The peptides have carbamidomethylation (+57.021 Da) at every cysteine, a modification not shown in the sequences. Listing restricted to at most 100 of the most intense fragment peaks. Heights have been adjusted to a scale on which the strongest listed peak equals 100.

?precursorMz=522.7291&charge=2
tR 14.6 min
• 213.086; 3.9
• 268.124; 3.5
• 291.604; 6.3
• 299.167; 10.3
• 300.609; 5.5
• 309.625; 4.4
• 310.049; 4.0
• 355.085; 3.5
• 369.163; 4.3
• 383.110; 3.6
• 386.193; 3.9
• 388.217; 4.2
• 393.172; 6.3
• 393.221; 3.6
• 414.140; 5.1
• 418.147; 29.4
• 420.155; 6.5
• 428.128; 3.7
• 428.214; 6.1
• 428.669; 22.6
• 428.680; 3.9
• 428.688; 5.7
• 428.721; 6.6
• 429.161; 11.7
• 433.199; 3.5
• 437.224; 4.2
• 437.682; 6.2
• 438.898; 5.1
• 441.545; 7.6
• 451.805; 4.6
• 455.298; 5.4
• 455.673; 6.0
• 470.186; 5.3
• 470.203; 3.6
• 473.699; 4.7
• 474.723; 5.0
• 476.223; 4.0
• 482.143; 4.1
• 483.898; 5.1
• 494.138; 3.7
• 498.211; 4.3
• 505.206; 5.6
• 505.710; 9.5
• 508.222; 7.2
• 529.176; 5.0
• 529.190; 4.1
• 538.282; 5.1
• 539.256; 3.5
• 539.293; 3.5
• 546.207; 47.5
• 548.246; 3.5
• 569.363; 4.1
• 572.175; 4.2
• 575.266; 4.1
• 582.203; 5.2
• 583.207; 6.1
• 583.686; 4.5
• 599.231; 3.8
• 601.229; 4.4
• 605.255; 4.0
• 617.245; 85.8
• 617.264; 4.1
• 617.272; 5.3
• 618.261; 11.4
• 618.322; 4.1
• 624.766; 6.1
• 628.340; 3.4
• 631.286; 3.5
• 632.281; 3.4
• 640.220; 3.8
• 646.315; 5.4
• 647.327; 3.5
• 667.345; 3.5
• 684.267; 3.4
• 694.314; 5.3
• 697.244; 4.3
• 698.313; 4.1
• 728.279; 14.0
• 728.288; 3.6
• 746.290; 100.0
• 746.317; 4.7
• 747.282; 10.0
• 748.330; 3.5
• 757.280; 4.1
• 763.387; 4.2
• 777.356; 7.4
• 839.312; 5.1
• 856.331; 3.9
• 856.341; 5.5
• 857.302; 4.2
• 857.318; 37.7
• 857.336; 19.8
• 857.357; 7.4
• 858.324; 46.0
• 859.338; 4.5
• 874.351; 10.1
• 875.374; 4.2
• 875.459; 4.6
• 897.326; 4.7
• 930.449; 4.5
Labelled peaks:
418.147: y2 +Y[Phospho]R
546.207: y3 +Q
617.245: y4 +A
746.290: y5 +E
874.351: y6 +Q
437.682: y6++
299.167: b3 +GLQ
428.214: b4 +E
529.176: y3-NH3
599.231: y4-H2O
300.609: y4-NH3++
728.279: y5-H2O
856.331: y6-H2O
857.318: y6-NH3
428.669: y6-H2O++
429.161: y6-NH3++
572.175: int EAQY[Phospho]
Ranking:
1. GLQEAQY[Phospho]R (firm)
Mods: phosphorylation on Y7; Calculated mass: 1043.4437 Da; Error: -0.1 ppm; Intensity explained: 47%; Bond coverage: 5 of 7; Protein match: Probable ATP-dependent RNA helicase DDX10 (DDX10, Q13206); Order not shown by the fragments: G1-L2, Y7-R8

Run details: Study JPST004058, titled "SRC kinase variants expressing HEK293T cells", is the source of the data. The sample is from Homo sapiens. Recorded for this sample: strain: HEK293T; material: cell lysate; extract: TiO2 phosphopeptide enrichment. Digestion enzyme: trypsin.